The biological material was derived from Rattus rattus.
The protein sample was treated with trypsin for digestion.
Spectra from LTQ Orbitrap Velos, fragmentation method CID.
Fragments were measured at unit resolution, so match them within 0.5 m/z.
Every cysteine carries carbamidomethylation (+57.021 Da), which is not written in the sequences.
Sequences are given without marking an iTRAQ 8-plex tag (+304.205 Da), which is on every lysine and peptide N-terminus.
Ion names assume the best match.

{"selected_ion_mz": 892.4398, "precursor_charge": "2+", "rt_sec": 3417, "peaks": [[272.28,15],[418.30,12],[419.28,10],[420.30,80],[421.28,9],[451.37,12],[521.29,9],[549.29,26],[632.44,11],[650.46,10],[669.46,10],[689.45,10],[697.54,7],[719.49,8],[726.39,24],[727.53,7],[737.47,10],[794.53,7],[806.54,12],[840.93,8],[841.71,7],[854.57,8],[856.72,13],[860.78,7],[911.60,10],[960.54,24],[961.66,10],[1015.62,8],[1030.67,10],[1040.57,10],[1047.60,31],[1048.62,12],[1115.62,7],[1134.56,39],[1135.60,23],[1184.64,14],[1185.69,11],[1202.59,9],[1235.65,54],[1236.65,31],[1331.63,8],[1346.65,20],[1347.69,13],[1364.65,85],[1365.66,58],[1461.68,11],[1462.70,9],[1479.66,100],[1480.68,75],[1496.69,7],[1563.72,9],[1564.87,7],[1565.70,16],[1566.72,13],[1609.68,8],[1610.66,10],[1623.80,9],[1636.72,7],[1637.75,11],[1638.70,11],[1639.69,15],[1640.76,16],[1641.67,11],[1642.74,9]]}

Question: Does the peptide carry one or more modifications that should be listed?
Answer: None to report.

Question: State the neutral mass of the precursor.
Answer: By the relation M = (m/z − 1.00728) × 2, M is 1782.865 Da.

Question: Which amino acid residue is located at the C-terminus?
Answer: Arginine (R)

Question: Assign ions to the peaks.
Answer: 669.46 -> y5; 726.39 -> y6 +G; 960.54 -> y8 +SF; 1047.60 -> y9 +S; 1134.56 -> y10 +S; 1235.65 -> y11 +T; 1364.65 -> y12 +E; 420.30 -> b1 +D; 549.29 -> b2 +E; 650.46 -> b3 +T; 737.47 -> b4 +S; 1115.62 -> b8; 1202.59 -> b9 +S; 1496.69 -> b11 +FF; 1609.68 -> b12 +L; 418.30 -> y3-NH3; 1346.65 -> y12-H2O; 632.44 -> b3-H2O; 719.49 -> b4-H2O; 806.54 -> b5-H2O; 1040.57 -> b7-H2O; 1184.64 -> b9-H2O; 1331.63 -> b10-H2O; 521.29 -> a2; 421.28 -> b1 isotope; 727.53 -> y6 isotope; 961.66 -> y8 isotope; 1048.62 -> y9 isotope; 1135.60 -> y10 isotope; 1185.69 -> b9-H2O isotope; 1236.65 -> y11 isotope; 1365.66 -> y12 isotope

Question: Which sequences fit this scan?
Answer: DETSSSFGSFFLR
Assignment confidence: high

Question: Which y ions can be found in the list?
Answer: y5, y6, y8, y9, y10, y11 and y12.

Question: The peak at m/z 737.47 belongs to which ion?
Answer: What appears at m/z 737.47 is b4, namely the first 4 residues (DETS), charge 1+.

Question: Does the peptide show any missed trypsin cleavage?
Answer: It has none.

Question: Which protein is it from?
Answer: Leucine-rich PPR motif-containing protein, mitochondrial (Lrpprc, Q5SGE0, Rattus norvegicus), residues 365 to 377.